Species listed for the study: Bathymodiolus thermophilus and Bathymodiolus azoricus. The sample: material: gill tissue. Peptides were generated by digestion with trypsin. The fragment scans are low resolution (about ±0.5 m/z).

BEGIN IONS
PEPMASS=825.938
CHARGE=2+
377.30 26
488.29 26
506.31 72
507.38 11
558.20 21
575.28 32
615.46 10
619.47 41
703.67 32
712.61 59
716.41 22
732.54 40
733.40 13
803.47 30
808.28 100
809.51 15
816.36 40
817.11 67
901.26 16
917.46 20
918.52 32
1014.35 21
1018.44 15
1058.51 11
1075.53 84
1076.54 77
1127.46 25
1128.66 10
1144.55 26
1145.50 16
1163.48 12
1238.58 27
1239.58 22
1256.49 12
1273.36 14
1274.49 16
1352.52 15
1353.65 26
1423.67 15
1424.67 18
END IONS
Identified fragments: {"y3": 377.30, "y4-H2O": 488.29, "y4": 506.31, "y4 13C": 507.38, "b5-NH3": 558.20, "b5": 575.28, "b6-NH3": 615.46, "y5": 619.47, "y13 2+": 712.61, "b7-NH3": 716.41, "y6": 732.54, "y7": 803.47, "precursor-H2O 2+": 816.36, "y8": 917.46, "b9": 918.52, "y9": 1018.44, "y10-NH3": 1058.51, "y10": 1075.53, "b11": 1144.55, "b11 13C": 1145.50, "y11": 1238.58, "y11 13C": 1239.58, "y12": 1352.52, "y13": 1423.67}
Leading candidate: LIANYGTNALIETEK at M+1
Chance of being right: 75%
Other candidates: LIANYGTN[Deamidated]ALIETEK (prob. 10%)
Observed mass: 1649.861 Da (M+1 peak)